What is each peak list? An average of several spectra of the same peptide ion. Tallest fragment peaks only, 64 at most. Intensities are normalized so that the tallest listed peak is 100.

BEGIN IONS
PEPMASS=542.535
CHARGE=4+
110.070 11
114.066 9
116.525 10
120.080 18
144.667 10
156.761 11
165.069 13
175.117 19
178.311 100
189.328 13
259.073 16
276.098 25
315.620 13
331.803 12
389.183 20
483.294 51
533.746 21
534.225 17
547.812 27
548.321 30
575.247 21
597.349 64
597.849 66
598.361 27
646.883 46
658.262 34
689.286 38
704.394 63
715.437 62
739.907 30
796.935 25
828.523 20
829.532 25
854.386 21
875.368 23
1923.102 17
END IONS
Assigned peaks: y1 = 175.117, y6 = 715.437, y7 = 828.523, y8²⁺ = 483.294, y9²⁺ = 547.812, y10²⁺ = 597.349, y11²⁺ = 646.883, y12²⁺ = 704.394, y13²⁺ = 739.907, y14²⁺ = 796.935, b2 = 276.098, b3 = 389.183, b5 = 575.247, b6 = 689.286, b2-NH3 = 259.073, Imm-H = 110.070, y9²⁺+i = 548.321, y10²⁺+i = 597.849, y10²⁺+2i = 598.361
Match: M[Oxidation]QLGENADVVEHLGELLKR
Match confidence: 99%
Elemental formula: C92H155N27O31S; Organism: Escherichia coli; Order not shown by the fragments: M1-Q2, G4-E5, G14-K18

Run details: This one is from Escherichia coli. Ion dissociation was performed by HCD.